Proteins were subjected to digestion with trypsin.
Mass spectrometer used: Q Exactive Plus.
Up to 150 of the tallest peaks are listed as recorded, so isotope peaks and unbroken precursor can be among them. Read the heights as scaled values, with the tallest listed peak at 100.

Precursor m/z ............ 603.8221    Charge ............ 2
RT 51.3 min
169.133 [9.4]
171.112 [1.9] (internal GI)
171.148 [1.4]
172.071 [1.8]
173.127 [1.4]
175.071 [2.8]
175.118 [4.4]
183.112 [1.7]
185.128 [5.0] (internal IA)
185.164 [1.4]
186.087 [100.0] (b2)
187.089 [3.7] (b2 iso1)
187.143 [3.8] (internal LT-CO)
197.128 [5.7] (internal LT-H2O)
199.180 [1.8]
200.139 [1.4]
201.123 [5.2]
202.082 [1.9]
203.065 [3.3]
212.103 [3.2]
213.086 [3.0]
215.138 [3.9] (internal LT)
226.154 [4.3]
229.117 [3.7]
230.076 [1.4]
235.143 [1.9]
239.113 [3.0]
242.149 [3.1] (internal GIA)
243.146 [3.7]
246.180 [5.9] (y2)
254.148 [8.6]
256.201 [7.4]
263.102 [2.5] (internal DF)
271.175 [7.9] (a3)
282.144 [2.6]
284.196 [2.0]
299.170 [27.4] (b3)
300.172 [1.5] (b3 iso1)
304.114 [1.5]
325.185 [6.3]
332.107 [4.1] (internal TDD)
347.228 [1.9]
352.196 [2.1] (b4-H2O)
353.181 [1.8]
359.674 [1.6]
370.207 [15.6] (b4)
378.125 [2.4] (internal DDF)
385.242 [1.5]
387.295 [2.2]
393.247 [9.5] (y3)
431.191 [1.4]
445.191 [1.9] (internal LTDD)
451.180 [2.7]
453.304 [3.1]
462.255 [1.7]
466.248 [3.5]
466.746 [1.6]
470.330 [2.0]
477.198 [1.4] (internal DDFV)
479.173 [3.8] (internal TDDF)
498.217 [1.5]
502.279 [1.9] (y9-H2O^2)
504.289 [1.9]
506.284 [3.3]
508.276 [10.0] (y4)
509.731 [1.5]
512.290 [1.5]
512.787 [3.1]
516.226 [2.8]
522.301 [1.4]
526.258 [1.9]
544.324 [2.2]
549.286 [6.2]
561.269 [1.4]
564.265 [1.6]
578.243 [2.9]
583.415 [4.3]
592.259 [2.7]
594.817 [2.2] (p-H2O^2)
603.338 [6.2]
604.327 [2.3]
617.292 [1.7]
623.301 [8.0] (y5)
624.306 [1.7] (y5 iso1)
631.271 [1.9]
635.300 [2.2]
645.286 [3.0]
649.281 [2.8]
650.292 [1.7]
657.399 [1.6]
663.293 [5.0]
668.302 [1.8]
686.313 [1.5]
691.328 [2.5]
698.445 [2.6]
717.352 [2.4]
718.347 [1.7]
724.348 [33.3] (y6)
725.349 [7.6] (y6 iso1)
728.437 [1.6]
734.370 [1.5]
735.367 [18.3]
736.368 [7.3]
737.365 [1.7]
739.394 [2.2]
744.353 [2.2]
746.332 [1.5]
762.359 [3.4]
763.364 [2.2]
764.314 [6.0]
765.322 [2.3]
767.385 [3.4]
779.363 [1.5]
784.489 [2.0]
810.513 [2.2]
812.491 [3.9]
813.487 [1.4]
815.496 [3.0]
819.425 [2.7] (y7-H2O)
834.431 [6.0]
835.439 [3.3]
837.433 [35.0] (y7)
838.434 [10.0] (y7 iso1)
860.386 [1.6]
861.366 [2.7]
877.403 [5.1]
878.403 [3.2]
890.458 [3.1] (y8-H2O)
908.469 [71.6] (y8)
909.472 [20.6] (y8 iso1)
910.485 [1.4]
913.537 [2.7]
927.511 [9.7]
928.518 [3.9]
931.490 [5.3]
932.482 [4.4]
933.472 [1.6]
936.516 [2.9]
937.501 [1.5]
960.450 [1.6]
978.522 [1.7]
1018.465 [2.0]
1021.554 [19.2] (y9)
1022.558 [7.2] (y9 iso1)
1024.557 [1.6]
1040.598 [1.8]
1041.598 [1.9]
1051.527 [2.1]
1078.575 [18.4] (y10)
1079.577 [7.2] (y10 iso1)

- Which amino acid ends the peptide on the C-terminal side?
  Residue: lysine (K).

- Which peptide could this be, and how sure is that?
  (+57.02)-AGIALTDDFVK
Confidence: strong

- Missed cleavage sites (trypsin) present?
  None.

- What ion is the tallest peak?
  That peak, m/z 186.087, is b2: the first 2 residues (AG), charge 1+.